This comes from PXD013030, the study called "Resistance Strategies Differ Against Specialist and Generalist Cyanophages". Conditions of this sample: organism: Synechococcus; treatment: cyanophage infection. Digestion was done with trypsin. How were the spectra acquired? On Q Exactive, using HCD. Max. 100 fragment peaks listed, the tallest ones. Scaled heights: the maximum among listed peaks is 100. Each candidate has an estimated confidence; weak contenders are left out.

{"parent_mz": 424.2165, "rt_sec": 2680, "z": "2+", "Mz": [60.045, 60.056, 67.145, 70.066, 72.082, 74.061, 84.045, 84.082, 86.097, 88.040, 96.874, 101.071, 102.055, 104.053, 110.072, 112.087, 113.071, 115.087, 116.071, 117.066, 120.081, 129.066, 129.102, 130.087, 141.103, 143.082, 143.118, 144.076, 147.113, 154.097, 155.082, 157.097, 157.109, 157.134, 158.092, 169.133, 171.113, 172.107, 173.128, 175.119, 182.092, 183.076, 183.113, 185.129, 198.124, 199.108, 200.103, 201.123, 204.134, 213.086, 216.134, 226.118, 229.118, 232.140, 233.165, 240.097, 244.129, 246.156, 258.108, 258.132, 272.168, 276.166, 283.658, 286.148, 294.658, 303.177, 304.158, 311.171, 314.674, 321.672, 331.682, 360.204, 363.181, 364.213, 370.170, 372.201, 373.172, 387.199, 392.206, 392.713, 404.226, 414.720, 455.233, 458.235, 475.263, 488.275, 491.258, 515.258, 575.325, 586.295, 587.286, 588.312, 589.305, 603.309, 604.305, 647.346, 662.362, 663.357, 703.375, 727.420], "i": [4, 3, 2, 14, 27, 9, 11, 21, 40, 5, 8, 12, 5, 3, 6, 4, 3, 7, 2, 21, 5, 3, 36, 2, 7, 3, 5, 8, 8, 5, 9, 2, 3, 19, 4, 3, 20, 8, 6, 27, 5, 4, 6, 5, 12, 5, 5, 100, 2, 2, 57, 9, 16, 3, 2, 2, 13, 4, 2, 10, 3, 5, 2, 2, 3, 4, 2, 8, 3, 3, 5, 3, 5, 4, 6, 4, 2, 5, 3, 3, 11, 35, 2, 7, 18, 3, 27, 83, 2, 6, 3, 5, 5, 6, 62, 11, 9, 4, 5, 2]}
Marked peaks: 175.12 = y1 | 303.18 = y2 | 404.23 = y3 | 475.26 = y4 | 604.31 = y5 | 703.38 = y6 | 244.13 = b2 | 373.17 = b3 | 157.11 = y1-H2O | 158.09 = y1-NH3 | 286.15 = y2-NH3 | 387.20 = y3-NH3 | 458.24 = y4-NH3 | 586.30 = y5-H2O | 226.12 = b2-H2O | 117.07 = a1 | 216.13 = a2 | 60.05 = immonium S | 72.08 = immonium V | 74.06 = immonium T | 84.05 = immonium E-H2O | 101.07 = immonium Q | 102.06 = immonium E | 112.09 = immonium R-NH3
Matches:
  [Carbamidomethyl]-SVEATQR - likely
Measured neutral mass: 846.418 Da